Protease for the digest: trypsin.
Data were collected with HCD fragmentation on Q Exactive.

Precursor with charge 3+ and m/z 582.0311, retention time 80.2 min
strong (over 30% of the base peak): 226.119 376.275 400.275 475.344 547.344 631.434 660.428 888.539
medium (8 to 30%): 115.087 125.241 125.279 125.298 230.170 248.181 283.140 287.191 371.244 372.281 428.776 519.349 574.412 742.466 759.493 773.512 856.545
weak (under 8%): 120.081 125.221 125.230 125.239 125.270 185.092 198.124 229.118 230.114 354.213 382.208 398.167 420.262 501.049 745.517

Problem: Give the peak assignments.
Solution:
376.275	y1 +K[TMT6plex]
475.344	y2 +V
574.412	y3 +V
631.434	y4 +G
759.493	y5 +Q
856.545	y6 +P
428.776	y6^2
287.191	b1 +[TMT6plex]-G
400.275	b2 +L
547.344	b3 +F
660.428	b4 +L
773.512	b5 +I
888.539	b6 +D
742.466	y5-NH3
420.262	y6-NH3^2
372.281	a2
519.349	a3
745.517	a5
198.124	int PQ-CO
226.119	int PQ
229.118	int ID
283.140	int PQG
382.208	int PQGV
398.167	int DPQG
120.081	immonium F
230.170	intact tag

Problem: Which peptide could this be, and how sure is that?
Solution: [TMT6plex]-GLFLIDPQGVVK[TMT6plex], probability 0.99